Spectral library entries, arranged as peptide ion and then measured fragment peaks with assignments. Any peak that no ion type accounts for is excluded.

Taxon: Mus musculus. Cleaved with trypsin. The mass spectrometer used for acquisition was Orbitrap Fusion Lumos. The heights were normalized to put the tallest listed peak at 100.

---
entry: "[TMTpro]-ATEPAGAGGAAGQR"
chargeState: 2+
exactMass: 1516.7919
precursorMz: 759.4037
mz: [175.12,305.21,343.17,348.26,360.20,376.25,431.24,477.30,578.35,588.33,606.34,616.31,687.35,744.37,774.43,815.41,831.45,895.44,902.49,912.46,959.51,1016.53,1041.50,1087.57,1142.55]
intensity: [17,10,6,11,4,29,4,14,10,5,33,7,5,11,6,5,8,14,8,100,5,7,10,5,23]
ion: ["y1","tag ion","y3-NH3","a1","y3","b1","y4","b2","a3","b3-H2O","b3","y7","y8","y9","b5","y10","b6","y11-NH3","b7","y11","b8","b9","y12","b10","y13"]
P(correct): 99%

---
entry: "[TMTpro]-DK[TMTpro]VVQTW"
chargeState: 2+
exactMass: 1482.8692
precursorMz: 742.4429
mz: [205.10,305.21,306.14,416.19,420.24,852.54,923.62,951.61,1022.69,1050.68,1064.65,1150.75,1178.74,1251.79,1261.78,1279.79]
intensity: [15,26,16,8,51,39,36,83,22,91,16,19,100,9,15,31]
ion: ["y1","tag ion","y2","y3-H2O","b1","b2","a3","b3","a4","b4","y6","a5","b5","a6","b6-H2O","b6"]
P(correct): 99%

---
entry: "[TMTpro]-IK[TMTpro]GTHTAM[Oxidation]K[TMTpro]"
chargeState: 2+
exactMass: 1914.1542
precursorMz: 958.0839
mz: [305.21,390.30,418.30,451.32,534.36,605.39,706.44,770.44,822.60,843.50,850.60,907.62,944.55,980.67,1001.57,1008.67,1065.57,1117.73,1145.72,1218.78,1246.77,1317.81,1400.85,1433.87]
intensity: [97,54,83,76,66,48,64,26,25,64,100,35,26,28,79,53,25,50,90,42,52,58,40,74]
ion: ["tag ion","a1","b1","y1","y2-CH4SO","y3-CH4SO","y4-CH4SO","y4","a2","y5-CH4SO","b2","b3","y6-CH4SO","a4","y7-CH4SO","b4","y7","a5","b5","a6","b6","b7","b8-CH4SO","y8-CH4SO"]
P(correct): 99%